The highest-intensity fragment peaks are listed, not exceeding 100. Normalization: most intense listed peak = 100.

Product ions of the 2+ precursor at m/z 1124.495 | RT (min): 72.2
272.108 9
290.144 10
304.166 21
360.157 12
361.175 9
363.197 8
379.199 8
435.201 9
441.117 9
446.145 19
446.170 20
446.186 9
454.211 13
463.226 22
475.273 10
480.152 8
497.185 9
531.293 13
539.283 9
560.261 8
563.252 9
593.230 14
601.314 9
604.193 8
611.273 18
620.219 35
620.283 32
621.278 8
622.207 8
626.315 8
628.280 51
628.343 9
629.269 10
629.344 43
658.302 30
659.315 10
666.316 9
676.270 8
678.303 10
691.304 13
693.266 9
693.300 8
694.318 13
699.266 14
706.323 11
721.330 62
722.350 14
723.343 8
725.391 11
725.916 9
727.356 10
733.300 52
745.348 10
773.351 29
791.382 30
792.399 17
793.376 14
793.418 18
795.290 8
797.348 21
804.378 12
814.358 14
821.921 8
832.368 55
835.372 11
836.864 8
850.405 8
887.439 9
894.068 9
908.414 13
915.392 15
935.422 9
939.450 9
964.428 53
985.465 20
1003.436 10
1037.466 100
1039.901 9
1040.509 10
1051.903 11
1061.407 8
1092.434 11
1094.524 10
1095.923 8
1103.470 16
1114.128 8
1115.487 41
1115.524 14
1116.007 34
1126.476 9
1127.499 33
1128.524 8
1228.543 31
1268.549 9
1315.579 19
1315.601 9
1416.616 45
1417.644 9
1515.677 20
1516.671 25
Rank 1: SSPC[+71.0371]C[+71.0371]IVTSTYGWTANMER 0.99
Modifications: propionamide on C4 and propionamide on C5 | Elemental formula: C94H146N26O32S3 | Theoretical neutral mass: 2246.9759 Da | Cleavages seen: 13 of 18 | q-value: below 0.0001 | From protein: Heat shock protein HSP 90-beta (HSP90AB1, P08238) | Position in protein: 586-604 | Protein's organism: Homo sapiens | Precursor neutral mass: 2246.975 Da | Cleavage: one end was not made by the enzyme
Matched peaks: 304.166 y2, 435.201 y3, 620.283 y5, 721.330 y6, 964.428 y8, 1127.499 y9, 1228.543 y10, 1315.579 y11, 658.302 y11^2, 1416.616 y12, 1515.677 y13, 1037.466 y17^2, 446.170 b4, 620.219 b5, 733.300 b6, 832.368 b7, 814.358 b7-H2O, 915.392 b8-H2O, 1103.470 b10-H2O, 804.378 a7, 1115.487 parent-H2O^2, 272.108 internal PC[+71.0371], 1516.671 y13 M+1

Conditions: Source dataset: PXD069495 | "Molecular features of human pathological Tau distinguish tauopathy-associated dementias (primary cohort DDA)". Sample: Homo sapiens. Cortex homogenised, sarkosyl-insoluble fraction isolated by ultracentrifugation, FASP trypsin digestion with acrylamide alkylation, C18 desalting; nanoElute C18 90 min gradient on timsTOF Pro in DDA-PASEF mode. Sample conditions: material: cerebral cortex; clinical group: Alzheimer disease; extract: sarkosyl-insoluble fraction. Cleavage enzyme: trypsin. The spectra were recorded on timsTOF Pro.